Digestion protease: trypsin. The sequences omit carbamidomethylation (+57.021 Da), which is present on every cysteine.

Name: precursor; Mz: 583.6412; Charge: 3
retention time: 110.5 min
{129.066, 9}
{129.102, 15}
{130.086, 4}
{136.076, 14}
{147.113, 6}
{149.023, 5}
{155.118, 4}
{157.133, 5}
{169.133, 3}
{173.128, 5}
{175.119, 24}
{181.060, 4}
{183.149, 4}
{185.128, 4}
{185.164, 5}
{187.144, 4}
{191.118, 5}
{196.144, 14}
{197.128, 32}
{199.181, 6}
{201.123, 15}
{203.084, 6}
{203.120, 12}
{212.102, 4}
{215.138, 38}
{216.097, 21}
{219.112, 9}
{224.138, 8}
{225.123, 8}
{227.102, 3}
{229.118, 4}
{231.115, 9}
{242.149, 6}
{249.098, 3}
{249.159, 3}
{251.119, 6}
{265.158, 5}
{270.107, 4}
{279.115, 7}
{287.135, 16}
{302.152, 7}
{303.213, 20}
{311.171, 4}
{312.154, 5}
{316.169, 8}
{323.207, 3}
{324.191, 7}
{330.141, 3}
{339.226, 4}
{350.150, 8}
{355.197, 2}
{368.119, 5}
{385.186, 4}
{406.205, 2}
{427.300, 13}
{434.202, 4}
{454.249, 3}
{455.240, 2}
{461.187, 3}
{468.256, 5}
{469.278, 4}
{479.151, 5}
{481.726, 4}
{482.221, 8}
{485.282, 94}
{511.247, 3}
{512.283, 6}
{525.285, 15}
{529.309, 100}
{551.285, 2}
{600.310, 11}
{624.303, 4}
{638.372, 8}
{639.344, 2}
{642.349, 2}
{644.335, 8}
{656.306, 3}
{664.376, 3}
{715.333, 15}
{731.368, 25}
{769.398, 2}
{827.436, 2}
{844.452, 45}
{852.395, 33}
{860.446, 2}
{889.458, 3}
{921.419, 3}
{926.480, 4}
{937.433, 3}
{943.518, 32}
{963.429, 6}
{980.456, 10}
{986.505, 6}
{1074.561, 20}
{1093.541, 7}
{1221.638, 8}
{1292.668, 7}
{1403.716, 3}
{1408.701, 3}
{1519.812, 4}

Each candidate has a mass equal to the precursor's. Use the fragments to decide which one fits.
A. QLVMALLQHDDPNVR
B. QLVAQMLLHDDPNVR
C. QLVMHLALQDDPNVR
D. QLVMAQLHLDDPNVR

A, i.e. QLVMALLQHDDPNVR. Matched b and y ions per candidate: 9 for A, 7 for B, 7 for C and 7 for D.

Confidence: near certain, 99%
Explained peaks: 485.282 [y4], 852.395 [y7], 175.119 [y1], 525.285 [b5-H2O], 715.333 [y6], 600.310 [y5], 980.456 [y8], 482.221 [y8-NH3++], 225.123 [b2-NH3], 224.138 [b2-H2O], 316.169 [internal-MAL], 638.372 [b6-H2O], 1093.541 [y9], 324.191 [b3-NH3], 302.152 [internal-VMA], 242.149 [b2], 963.429 [y8-NH3], 468.256 [y4-NH3], 368.119 [internal-HDD], 624.303 [b11-NH3++], 311.171 [internal-PNV], 481.726 [y8-H2O++], 323.207 [b3-H2O], 1408.701 [y12], 454.249 [b4-H2O]
Another precursor seems to contribute: EISQAFMVLSDPEKR/3 at m/z 583.97, with 303.213 [y2], 529.309 [y4], 644.335 [y5], 731.368 [y6], 844.452 [y7], 943.518 [y8], 1074.561 [y9], 1292.668 [y11]